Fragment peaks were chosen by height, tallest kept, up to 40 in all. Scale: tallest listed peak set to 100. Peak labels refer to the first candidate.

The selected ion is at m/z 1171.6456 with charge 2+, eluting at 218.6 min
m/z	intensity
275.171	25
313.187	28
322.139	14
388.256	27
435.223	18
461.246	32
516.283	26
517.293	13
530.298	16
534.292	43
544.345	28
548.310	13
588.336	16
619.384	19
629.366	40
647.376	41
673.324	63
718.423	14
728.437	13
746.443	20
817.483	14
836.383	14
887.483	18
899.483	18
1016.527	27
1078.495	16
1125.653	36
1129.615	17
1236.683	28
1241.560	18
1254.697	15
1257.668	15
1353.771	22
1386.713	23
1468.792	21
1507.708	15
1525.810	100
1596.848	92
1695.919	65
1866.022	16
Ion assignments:
275.171  y3
388.256  y4
544.345  y6
1125.653  y11
1254.697  y12
1353.771  y13
1468.792  y14
1525.810  y15
1596.848  y16
1695.919  y17
1866.022  y19
534.292  b5
647.376  b6
746.443  b7
817.483  b8
1236.683  y12-H2O
516.283  b5-H2O
629.366  b6-H2O
728.437  b7-H2O
619.384  a6
322.139  internal TYG
435.223  internal TYGI
Best match: LVTYGIVAGDVT[Formyl]PIEEIGVIGAK (confidence 90%)
Mods: formylation on T12
Elemental formula: C107H176N24O34
Calculated monoisotopic mass: 2341.2781 Da
Mass error: -0.6 ppm
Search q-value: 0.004
Neutral mass: 2341.277 Da

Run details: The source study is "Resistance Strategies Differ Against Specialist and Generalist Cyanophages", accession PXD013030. The proteins underwent trypsin digestion. The peptide ions were fragmented by HCD; the mass spectrometer was Q Exactive.